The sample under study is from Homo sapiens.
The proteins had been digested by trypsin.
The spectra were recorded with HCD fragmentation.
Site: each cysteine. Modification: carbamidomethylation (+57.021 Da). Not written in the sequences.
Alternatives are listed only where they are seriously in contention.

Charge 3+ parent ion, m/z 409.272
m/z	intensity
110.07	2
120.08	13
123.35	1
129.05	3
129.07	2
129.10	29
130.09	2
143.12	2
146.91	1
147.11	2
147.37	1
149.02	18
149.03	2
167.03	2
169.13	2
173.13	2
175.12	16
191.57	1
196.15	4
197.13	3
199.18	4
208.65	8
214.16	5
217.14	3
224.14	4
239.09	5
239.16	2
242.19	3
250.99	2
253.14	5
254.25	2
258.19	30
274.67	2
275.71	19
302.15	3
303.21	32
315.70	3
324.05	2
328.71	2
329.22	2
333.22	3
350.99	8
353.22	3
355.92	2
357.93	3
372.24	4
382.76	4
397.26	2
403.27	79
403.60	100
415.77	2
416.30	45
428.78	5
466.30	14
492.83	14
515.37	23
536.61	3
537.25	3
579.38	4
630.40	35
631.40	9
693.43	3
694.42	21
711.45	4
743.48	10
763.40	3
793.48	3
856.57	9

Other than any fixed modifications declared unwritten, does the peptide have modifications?
None to report.

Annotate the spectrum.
{"175.12": "y_1 +R", "303.21": "y_2 +K", "416.30": "y_3 +L", "208.65": "y_3++", "515.37": "y_4 +V", "258.19": "y_4++", "630.40": "y_5 +D", "315.70": "y_5++", "743.48": "y_6 +I", "372.24": "y_6++", "856.57": "y_7 +L", "428.78": "y_7++", "492.83": "y_8++ +K", "711.45": "b_6", "224.14": "b_2-H2O", "353.22": "b_3-NH3", "466.30": "b_4-NH3", "579.38": "b_5-NH3", "693.43": "b_6-H2O", "694.42": "b_6-NH3", "793.48": "b_7-NH3", "214.16": "a_2", "403.27": "prec-H2O+++", "403.60": "prec-NH3+++", "242.19": "LK internal"}

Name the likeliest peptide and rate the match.
QLKLIDVLKR
Posterior probability: 0.99

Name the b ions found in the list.
b6.

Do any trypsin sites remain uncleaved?
The sequence shows 2: after K3 and K9.

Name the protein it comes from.
Testis-expressed protein 9 (TEX9, Q8N6V9), residues 355 to 364.

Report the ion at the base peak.
The annotation at m/z 403.60 is prec-NH3+++, which stands for the whole peptide after loss of ammonia.